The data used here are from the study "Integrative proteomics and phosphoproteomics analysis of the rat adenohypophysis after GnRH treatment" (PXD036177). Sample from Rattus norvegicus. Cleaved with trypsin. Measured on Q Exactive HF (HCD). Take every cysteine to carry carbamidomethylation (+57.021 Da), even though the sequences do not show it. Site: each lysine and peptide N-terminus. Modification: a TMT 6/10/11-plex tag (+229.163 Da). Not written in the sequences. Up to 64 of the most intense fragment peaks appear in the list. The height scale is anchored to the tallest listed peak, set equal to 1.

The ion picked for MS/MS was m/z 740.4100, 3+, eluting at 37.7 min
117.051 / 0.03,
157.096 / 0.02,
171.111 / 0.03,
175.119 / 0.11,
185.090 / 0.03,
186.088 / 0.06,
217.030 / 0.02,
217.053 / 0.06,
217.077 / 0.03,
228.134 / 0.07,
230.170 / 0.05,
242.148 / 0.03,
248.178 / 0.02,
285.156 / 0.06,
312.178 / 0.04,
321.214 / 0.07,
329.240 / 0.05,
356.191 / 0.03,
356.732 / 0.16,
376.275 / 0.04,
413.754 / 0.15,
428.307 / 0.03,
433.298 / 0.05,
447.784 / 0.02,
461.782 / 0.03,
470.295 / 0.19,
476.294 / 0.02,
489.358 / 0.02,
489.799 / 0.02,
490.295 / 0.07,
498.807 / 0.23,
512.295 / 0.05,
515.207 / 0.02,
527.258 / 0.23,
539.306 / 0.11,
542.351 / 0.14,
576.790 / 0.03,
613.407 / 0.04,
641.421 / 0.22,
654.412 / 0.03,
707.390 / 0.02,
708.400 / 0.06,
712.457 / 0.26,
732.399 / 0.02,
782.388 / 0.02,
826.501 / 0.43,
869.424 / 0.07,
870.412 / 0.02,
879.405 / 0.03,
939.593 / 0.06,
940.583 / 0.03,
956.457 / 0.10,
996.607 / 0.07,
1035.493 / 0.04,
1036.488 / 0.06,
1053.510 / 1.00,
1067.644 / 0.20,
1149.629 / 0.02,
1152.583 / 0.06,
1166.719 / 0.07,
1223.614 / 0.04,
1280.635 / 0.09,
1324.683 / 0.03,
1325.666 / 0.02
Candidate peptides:
#1 VVNVANLGAVPSSQDNIHR	0.99
Calculated mass: 2218.2021 Da | Error: +2.7 ppm | Explained intensity: 70% | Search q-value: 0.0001 | Protein match: AP-3 complex subunit beta (Ap3b1, A0ABK0LIE5) | Position in protein: 1031-1049
What each peak is:
117.051 / 0.03 [?],
157.096 / 0.02 [internal PS-CO],
171.111 / 0.03 [?],
175.119 / 0.11 [y(1)],
185.090 / 0.03 [internal PS],
186.088 / 0.06 [internal AN],
217.030 / 0.02 [?],
217.053 / 0.06 [?],
217.077 / 0.03 [?],
228.134 / 0.07 [internal NL],
230.170 / 0.05 [whole tag],
242.148 / 0.03 [internal LGA],
248.178 / 0.02 [?],
285.156 / 0.06 [internal NVA],
312.178 / 0.04 [y(2)],
321.214 / 0.07 [?],
329.240 / 0.05 [b(1)],
356.191 / 0.03 [internal ANLG],
356.732 / 0.16 [?],
376.275 / 0.04 [?],
413.754 / 0.15 [?],
428.307 / 0.03 [b(2)],
433.298 / 0.05 [?],
447.784 / 0.02 [?],
461.782 / 0.03 [?],
470.295 / 0.19 [?],
476.294 / 0.02 [?],
489.358 / 0.02 [?],
489.799 / 0.02 [?],
490.295 / 0.07 [?],
498.807 / 0.23 [?],
512.295 / 0.05 [?],
515.207 / 0.02 [?],
527.258 / 0.23 [y(9)(2+)],
539.306 / 0.11 [y(4)],
542.351 / 0.14 [b(3)],
576.790 / 0.03 [y(10)(2+)],
613.407 / 0.04 [?],
641.421 / 0.22 [b(4)],
654.412 / 0.03 [?],
707.390 / 0.02 [?],
708.400 / 0.06 [?],
712.457 / 0.26 [b(5)],
732.399 / 0.02 [?],
782.388 / 0.02 [y(6)],
826.501 / 0.43 [b(6)],
869.424 / 0.07 [y(7)],
870.412 / 0.02 [?],
879.405 / 0.03 [?],
939.593 / 0.06 [b(7)],
940.583 / 0.03 [?],
956.457 / 0.10 [y(8)],
996.607 / 0.07 [b(8)],
1035.493 / 0.04 [y(9)-H2O],
1036.488 / 0.06 [y(9)-NH3],
1053.510 / 1.00 [y(9)],
1067.644 / 0.20 [b(9)],
1149.629 / 0.02 [?],
1152.583 / 0.06 [y(10)],
1166.719 / 0.07 [b(10)],
1223.614 / 0.04 [y(11)],
1280.635 / 0.09 [y(12)],
1324.683 / 0.03 [?],
1325.666 / 0.02 [?]